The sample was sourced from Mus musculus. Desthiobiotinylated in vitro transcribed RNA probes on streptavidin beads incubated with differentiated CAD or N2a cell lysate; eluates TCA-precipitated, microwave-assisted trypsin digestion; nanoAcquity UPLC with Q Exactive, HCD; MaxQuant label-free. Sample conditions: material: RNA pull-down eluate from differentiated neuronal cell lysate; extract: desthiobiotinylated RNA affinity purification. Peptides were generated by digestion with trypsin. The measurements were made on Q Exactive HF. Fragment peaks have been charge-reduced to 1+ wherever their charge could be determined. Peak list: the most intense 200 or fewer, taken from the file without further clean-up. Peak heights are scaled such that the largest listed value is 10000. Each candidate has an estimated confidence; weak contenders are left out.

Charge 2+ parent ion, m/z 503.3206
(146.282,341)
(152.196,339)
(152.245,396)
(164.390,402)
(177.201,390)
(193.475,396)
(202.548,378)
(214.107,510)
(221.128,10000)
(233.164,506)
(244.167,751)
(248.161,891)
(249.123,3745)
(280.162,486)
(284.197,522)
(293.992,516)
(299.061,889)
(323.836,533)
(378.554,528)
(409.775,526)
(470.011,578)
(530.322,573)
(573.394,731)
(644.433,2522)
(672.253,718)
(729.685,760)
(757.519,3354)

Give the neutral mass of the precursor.
The calculation (m/z − 1.00728) × 2 returns 1004.627 Da.

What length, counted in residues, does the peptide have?
The peptide has 9 residues.

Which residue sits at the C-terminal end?
Lysine [K].

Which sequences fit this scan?
TFIAVLLTK [high]

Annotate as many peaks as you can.
248.161 y2 +TK, 573.394 y5 +VLL, 644.433 y6 +A, 757.519 y7 +I, 249.123 b2 +TF, 221.128 a2, 284.197 int. IAV

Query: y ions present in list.
y2, y5, y6 and y7.

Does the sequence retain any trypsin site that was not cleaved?
None present.